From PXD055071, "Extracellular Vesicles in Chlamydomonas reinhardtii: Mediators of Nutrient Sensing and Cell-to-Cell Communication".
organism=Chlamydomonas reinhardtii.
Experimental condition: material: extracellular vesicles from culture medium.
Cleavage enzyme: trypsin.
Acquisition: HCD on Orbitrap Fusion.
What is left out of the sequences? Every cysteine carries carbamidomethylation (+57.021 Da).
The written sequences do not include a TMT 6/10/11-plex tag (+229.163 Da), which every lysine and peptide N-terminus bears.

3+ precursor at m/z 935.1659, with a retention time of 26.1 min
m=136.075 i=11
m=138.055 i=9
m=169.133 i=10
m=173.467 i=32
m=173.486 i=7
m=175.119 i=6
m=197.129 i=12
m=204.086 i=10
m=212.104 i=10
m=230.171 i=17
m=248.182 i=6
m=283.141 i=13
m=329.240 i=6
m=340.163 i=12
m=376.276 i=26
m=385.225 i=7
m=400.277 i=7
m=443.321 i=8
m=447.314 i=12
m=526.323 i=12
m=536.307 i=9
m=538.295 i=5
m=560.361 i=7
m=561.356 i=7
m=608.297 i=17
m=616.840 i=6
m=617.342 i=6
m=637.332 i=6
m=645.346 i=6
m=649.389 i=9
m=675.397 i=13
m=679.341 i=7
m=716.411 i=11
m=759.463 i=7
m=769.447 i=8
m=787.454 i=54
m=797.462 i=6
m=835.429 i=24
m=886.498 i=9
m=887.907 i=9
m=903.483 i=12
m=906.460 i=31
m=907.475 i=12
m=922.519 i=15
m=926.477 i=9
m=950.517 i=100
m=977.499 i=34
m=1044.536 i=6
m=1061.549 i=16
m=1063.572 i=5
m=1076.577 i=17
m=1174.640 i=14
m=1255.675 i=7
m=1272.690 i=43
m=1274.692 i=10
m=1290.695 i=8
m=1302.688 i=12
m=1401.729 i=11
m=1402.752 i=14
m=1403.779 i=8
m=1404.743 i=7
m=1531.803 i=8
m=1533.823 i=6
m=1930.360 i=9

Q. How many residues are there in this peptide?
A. Residues: 23.

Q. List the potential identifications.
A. SALNTAYPNAGIEPVVAACNNAK (0.99)

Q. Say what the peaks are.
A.
136.075,imm(Y)
169.133,internal-PV-CO
197.129,internal-PV
212.104,internal-PN
230.171,intact tag
283.141,internal-PNA
340.163,internal-PNAG
376.276,y1
447.314,y2
561.356,y3
675.397,y4
716.411,b5
769.447,b6-H2O
787.454,b6
835.429,y5
906.460,y6
922.519,a7
950.517,b7
977.499,y7
1044.536,y18²⁺
1076.577,y8
1255.675,y10-NH3
1272.690,y10
1401.729,y11
1402.752,b12
1531.803,b13

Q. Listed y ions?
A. y1, y2, y3, y4, y5, y6, y7, y8, y10, y11 and y18.

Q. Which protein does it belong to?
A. arginine--tRNA ligase (CHLRE_03g143887v5, A0A2K3DV46), residues 20 to 42.

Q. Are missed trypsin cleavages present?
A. None present.